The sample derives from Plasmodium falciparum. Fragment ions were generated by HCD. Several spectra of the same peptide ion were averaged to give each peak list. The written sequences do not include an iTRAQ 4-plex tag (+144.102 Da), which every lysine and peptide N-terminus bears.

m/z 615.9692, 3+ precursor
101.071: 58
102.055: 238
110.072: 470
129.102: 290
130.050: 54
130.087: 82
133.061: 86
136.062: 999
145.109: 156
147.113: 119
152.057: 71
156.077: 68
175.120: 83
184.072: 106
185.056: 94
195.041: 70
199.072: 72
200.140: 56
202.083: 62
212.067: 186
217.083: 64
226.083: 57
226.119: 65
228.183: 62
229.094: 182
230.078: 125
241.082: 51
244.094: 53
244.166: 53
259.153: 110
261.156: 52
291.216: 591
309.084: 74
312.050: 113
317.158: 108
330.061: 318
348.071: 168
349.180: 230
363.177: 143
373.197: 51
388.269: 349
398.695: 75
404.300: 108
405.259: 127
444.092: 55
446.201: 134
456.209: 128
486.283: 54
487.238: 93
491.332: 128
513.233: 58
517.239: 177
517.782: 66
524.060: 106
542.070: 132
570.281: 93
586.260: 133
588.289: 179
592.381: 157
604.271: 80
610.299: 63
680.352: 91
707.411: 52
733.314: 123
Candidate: NNNTHADNNDTSIK
P(correct): 99%
Chemical formula: C68[13C]6H120N24[15N]2O29
Fragment matches: 291.216 = y1, 110.072 = Imm-H, 588.289 = b4, 592.381 = y4, 145.109 = cleaved tag, 363.177 = b5++, 456.209 = b7++, 491.332 = y3, 259.153 = b1, 404.300 = y2, 487.238 = b3, 570.281 = b4-H2O, 398.695 = b6++, 610.299 = prec-NH3+++, 513.233 = b8++, 707.411 = y5, 373.197 = b2